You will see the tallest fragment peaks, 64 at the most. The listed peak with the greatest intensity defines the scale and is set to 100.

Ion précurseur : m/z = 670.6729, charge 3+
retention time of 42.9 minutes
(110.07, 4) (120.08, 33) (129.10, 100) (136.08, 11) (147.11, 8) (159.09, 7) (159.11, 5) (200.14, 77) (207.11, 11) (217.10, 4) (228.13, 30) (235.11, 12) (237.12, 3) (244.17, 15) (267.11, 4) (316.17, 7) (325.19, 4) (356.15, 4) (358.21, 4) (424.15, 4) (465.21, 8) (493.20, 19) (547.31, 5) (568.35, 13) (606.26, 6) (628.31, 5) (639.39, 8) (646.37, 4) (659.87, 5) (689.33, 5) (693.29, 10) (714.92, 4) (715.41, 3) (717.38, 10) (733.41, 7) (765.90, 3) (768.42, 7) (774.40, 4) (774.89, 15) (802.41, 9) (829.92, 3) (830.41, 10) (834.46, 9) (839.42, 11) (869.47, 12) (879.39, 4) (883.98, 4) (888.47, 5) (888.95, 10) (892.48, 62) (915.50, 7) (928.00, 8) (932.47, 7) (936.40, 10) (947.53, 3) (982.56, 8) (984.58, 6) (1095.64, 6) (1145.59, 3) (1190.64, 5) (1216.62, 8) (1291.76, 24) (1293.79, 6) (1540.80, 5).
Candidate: FSVENN[Deamidated]KDQLTSVSEALK - strong; FSVEN[Deamidated]NKDQLTSVSEALK - very weak
Too few site-determining ions to place the modification firmly.
Molecular formula: C86H140N22O33
Error: +0.8 ppm
Matched intensity: 35%
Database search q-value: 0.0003
Neutral mass: 2008.997 Da
Order not shown by the fragments: F1-S2, V3-E4, D8-Q9, S14-L17
Explained peaks under the best match: y1 +K 147.11, y5 547.31, y6 +V 646.37, y7 +S 733.41, y8 +T 834.46, y9 +L 947.53, y11 +DQ 1190.64, y12++ +K 659.87, y13++ +N[Deamidated] 717.38, y14++ +N 774.40, y16++ +VE 888.47, b2 +FS 235.11, y1-H2O 129.10, y7-H2O 715.41, y7-H2O++ 358.21, y14-NH3++ 765.90, y15-H2O++ 829.92, y15-NH3++ 830.41, b2-H2O 217.10, b3-H2O 316.17, a2 207.11, immonium F 120.08

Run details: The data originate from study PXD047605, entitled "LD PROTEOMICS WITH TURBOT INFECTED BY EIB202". The sample is from Scophthalmus maximus. Recorded for this sample: material: liver lipid droplets; time: 48 hours post-injection; treatment: PBS injection (control). Digestion protease: trypsin. Note that the data were acquired on Q Exactive HF with HCD fragmentation.